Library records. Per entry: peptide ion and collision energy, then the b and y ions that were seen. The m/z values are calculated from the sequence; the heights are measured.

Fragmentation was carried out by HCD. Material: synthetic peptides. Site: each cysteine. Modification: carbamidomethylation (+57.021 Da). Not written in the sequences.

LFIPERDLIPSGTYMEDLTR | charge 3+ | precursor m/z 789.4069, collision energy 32
> 175.12 0.509 [y1]
> 261.16 0.587 [b2]
> 389.25 0.230 [y3]
> 633.32 0.162 [y5]
> 635.29 0.383 [y11^2+]
> 764.36 0.330 [y6]
> 871.47 0.259 [b7]
> 927.42 0.307 [y7]
> 984.55 0.561 [b8]
> 996.99 0.887 [y17^2+]
> 1028.47 0.183 [y8]
> 1053.53 0.427 [y18^2+]
> 1085.49 0.341 [y9]
> 1096.55 0.306 [b19^2+]
> 1097.64 1.000 [b9]
> 1172.53 0.427 [y10]
> 1269.58 0.770 [y11]

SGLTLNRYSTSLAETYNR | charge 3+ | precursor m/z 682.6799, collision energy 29
> 145.06 0.034 [b2]
> 175.12 0.069 [y1]
> 258.14 0.114 [b3]
> 289.16 0.028 [y2]
> 359.19 0.092 [b4]
> 452.23 0.146 [y3]
> 472.28 0.035 [b5]
> 496.76 0.030 [b9^2+]
> 547.29 0.025 [b10^2+]
> 553.27 0.340 [y4]
> 590.80 0.033 [b11^2+]
> 647.34 0.033 [b12^2+]
> 682.32 0.896 [y5]
> 682.86 1.000 [b13^2+]
> 730.86 0.027 [y12^2+]
> 742.42 0.060 [b7]
> 753.35 0.801 [y6]
> 787.88 0.231 [y13^2+]
> 844.42 0.274 [y14^2+]
> 866.44 0.161 [y7]
> 894.95 0.531 [y15^2+]
> 905.48 0.085 [b8]
> 936.46 0.023 [b17^2+]
> 951.49 0.054 [y16^2+]
> 953.47 0.146 [y8]
> 980.00 0.031 [y17^2+]
> 992.52 0.086 [b9]
> 1054.52 0.050 [y9]
> 1093.56 0.066 [b10]
> 1141.55 0.039 [y10]
> 1180.60 0.147 [b11]
> 1293.68 0.049 [b12]
> 1364.72 0.023 [b13]

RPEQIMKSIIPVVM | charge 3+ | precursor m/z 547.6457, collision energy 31
> 150.06 0.951 [y1]
> 249.13 0.592 [y2]
> 254.16 0.033 [b2]
> 383.20 0.042 [b3]
> 442.24 0.019 [b7^2+]
> 445.25 0.062 [y4]
> 485.76 0.052 [b8^2+]
> 511.26 0.055 [b4]
> 542.30 0.225 [b9^2+]
> 598.84 0.880 [b10^2+]
> 624.35 0.201 [b5]
> 647.37 0.097 [b11^2+]
> 696.91 1.000 [b12^2+]
> 746.44 0.153 [b13^2+]
> 755.39 0.323 [b6]
> 883.48 0.125 [b7]
> 970.51 0.017 [b8]
> 1083.60 0.059 [b9]
> 1196.68 0.121 [b10]